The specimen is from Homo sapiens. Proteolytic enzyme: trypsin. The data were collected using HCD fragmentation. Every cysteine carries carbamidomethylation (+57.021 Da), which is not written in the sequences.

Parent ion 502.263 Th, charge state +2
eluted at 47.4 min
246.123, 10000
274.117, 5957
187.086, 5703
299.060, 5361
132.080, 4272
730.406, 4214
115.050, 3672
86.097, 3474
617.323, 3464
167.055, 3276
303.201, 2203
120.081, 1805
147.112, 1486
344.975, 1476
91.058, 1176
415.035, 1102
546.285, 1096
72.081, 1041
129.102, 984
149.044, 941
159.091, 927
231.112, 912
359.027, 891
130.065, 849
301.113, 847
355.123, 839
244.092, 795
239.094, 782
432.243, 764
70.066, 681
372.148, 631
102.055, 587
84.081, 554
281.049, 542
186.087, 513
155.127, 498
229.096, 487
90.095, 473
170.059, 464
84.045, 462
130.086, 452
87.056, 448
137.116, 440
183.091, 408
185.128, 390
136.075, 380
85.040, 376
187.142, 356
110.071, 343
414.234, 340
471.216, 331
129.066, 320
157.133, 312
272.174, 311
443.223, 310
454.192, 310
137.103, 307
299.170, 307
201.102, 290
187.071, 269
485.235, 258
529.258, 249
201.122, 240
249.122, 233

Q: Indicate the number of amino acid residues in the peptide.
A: The peptide is 9 residues long.

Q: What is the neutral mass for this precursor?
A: With 1.00728 as the proton mass, (m/z − 1.00728) × 2 = 1002.511 Da.

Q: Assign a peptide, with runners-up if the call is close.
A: SWLANEGVK
Confidence in the match: 99%

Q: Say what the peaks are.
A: a2 at 246.123, b2 at 274.117, y7 at 730.406, L/I immonium at 86.097, y6 at 617.323, y3 at 303.201, y1 at 147.112, y5 at 546.285, V immonium at 72.081, y1-H2O at 129.102, W immonium at 159.091, internal NEG at 301.113, internal NE at 244.092, y4 at 432.243, internal ANEG at 372.148, E immonium at 102.055, K-NH3 immonium at 84.081, internal AN at 186.087, E-H2O immonium at 84.045, y1-NH3 at 130.086, N immonium at 87.056, internal LA at 185.128, y4-H2O at 414.234, internal LA-CO at 157.133, internal LAN at 299.170, internal EG at 187.071, y5-NH3 at 529.258

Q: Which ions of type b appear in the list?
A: b2.